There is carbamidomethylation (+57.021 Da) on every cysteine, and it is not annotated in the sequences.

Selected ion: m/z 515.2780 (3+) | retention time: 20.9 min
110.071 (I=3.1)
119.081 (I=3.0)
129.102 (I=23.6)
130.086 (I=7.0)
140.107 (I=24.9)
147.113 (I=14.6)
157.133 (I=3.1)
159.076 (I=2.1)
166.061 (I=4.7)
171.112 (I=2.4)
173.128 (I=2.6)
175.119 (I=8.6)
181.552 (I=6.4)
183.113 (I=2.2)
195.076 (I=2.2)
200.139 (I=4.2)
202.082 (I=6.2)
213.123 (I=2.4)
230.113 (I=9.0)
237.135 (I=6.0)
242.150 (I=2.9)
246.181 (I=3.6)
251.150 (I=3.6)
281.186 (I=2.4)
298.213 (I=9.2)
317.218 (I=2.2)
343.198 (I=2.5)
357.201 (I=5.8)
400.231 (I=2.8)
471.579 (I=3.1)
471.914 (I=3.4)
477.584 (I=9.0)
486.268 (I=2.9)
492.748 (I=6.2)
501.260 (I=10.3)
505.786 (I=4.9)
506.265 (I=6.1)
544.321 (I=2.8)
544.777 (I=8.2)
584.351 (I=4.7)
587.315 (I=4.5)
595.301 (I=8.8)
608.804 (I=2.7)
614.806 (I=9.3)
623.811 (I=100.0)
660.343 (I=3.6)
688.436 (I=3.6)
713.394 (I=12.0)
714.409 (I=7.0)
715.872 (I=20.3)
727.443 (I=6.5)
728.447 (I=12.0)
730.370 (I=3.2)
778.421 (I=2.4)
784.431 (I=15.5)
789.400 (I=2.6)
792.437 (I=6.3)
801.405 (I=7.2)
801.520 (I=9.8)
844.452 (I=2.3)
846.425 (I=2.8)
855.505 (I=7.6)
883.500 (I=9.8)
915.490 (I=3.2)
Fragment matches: 175.119 [y1], 281.186 [b2-NH3], 298.213 [b2], 343.198 [int K(+56.03)GT], 400.231 [y3], 477.584 [y13+++], 492.748 [y9-NH3++], 501.260 [y9++], 544.777 [y10++], 595.301 [y11++], 614.806 [y12-H2O++], 623.811 [y12++], 715.872 [y13++]
Rank 1: LK(+56.03)GTSPSSSSRPQR
Confidence: 90%
Chemical formula: C63H110N22O23 | Precursor error: +0.5 ppm | Share of listed intensity explained: 40% | Cleavages seen: 7 of 13 | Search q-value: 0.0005 | From protein: Nuclear pore complex protein Nup93 (NUP93, Q8N1F7) | Location: 763-776 | Neutral mass: 1542.812 Da | Stretches of unproven order: P6-R11, P12-Q13

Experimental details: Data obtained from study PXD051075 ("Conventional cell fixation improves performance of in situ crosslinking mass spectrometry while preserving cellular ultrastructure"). The study's record names Escherichia coli and Homo sapiens. Sample conditions: strain: A549; material: cells; treatment: 4% formaldehyde fixation; dose: 1 mM labeling reagent; time: 30 min labeling; medium: Ham's F-12K with 10% FBS. The protein sample was treated with trypsin for digestion. Measured on Orbitrap Eclipse (HCD).